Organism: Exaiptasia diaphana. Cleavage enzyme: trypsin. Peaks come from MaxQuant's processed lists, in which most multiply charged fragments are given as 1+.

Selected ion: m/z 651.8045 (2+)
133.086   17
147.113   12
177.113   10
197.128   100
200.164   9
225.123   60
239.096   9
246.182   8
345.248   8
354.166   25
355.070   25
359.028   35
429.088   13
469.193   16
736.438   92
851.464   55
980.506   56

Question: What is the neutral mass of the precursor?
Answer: M = (m/z − 1.00728) × 2 = 1301.594 Da.

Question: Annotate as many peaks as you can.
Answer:
147.113	y1
246.182	y2
345.248	y3
736.438	y6
851.464	y7
980.506	y8
225.123	b2-H3PO4
354.166	b3-H3PO4
469.193	b4-H3PO4

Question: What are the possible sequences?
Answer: (ac)-S(ph)LEDPFFVVK
Confidence: 0.99

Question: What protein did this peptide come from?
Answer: t-SNARE coiled-coil homology domain-containing protein (A0A913WZ52), residues 2 to 11.

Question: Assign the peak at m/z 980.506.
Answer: The ion observed at m/z 980.506 is y8. It represents the last 8 residues (EDPFFVVK), charge 1+.

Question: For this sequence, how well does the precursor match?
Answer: From the calculated m/z, 651.8045, an error of 0.0 ppm follows.